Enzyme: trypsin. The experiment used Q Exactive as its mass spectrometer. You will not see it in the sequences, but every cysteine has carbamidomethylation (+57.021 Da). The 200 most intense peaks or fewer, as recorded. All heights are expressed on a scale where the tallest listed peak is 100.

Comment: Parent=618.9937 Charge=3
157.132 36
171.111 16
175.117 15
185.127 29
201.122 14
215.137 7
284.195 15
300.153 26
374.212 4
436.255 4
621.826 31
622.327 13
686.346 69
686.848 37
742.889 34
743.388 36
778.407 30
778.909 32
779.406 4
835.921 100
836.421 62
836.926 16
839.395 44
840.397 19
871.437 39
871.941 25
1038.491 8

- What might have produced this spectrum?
  LADALEANADRLVEAQR
Assignment confidence: confident

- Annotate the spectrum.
  157.132 is a2, 175.117 is y1, 185.127 is b2, 300.153 is b3, 374.212 is y3, 436.255 is y7^2+, 621.826 is y11^2+, 622.327 is y11^2+ 13C, 686.346 is y12^2+, 686.848 is y12^2+ 13C, 742.889 is y13^2+, 743.388 is y13^2+ 13C, 778.407 is y14^2+, 778.909 is y14^2+ 13C, 779.406 is y14^2+ 13C2, 835.921 is y15^2+, 836.421 is y15^2+ 13C, 836.926 is y15^2+ 13C2, 871.437 is y16^2+, 871.941 is y16^2+ 13C

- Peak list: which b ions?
  b2 and b3.

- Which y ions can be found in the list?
  y1, y3, y7, y11, y12, y13, y14, y15 and y16.

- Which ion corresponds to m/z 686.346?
  At m/z 686.346 the ion is y12^2+, which denotes the last 12 residues (EANADRLVEAQR), charge 2+.

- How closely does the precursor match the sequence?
  The m/z calculates to 618.9938, so the error is -0.1 ppm.